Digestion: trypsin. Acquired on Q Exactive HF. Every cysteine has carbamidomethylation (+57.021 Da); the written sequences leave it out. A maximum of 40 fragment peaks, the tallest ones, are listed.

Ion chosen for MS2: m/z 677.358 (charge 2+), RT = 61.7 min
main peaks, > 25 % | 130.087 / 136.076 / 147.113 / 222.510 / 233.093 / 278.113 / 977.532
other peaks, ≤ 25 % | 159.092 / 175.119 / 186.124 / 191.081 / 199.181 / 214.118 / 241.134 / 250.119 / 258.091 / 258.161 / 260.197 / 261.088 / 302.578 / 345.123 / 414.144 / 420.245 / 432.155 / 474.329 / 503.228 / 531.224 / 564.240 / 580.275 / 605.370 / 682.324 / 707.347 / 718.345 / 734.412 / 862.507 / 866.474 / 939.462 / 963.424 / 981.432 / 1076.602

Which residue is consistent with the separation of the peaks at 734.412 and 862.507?
For a gap of 128.095, the match is lysine (K), with residue mass 128.095.

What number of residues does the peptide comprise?
It contains 11 residues.

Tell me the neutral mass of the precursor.
1352.701 Da. Working: subtract the proton mass 1.00728 from the m/z, then multiply by 2.

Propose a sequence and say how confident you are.
YNVDKEMTLLK [0.99]

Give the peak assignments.
130.087 (y1-NH3); 136.076 (imm. Y); 147.113 (y1); 186.124 (internal NV-CO); 214.118 (internal NV); 250.119 (a2); 260.197 (y2); 261.088 (b2-NH3); 278.113 (b2); 474.329 (y4); 605.370 (y5); 734.412 (y6); 862.507 (y7); 963.424 (b8-H2O); 977.532 (y8); 981.432 (b8); 1076.602 (y9)

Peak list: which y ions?
y1, y2, y4, y5, y6, y7, y8 and y9.

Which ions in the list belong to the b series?
b2 and b8.

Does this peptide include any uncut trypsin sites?
Missed sites: 1, after K5.